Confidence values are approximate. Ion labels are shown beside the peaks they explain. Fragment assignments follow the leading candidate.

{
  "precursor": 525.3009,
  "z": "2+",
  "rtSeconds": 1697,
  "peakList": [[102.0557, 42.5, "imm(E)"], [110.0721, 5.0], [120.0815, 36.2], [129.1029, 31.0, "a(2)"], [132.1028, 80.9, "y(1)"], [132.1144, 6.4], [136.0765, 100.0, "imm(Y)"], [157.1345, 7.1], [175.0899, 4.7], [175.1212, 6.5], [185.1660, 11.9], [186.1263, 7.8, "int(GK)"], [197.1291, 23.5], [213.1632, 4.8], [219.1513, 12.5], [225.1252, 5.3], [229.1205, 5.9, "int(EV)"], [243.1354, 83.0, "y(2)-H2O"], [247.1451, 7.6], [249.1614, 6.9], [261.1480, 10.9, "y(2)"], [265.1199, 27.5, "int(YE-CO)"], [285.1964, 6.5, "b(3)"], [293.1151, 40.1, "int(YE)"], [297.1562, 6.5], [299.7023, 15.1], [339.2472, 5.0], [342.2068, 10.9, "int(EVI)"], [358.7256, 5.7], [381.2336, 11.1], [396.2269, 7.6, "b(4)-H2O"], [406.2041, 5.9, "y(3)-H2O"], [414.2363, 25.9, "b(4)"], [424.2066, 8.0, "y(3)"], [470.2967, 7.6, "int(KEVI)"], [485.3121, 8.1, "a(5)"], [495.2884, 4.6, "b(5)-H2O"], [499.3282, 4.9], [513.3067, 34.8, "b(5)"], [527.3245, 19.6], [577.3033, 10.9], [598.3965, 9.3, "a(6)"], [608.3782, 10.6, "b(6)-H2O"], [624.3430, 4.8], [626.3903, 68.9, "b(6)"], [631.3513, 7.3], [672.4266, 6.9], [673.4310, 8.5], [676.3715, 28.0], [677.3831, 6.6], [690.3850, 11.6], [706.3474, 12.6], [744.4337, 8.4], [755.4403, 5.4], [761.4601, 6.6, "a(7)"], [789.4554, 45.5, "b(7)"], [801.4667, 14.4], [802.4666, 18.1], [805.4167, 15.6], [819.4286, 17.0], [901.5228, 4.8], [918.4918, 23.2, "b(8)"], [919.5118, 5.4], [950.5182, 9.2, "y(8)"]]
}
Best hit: VGKEVIYEL (confidence 99%)
Modified residues: none
Precursor error: +6.5 ppm
Explained intensity: 65%
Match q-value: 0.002
Order not shown by the fragments: G2-K3

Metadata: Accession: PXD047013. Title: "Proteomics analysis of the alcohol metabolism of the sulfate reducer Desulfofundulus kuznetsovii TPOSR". The specimen is from Desulfofundulus sp. TPOSR. Sample details: strain: TPOSR (DSM 110707); genome: GCF_011393055.1; material: cells; time: mid-exponential phase. The enzyme used for digestion was trypsin. The spectra come from Orbitrap Exploris 480, and fragmentation was by HCD.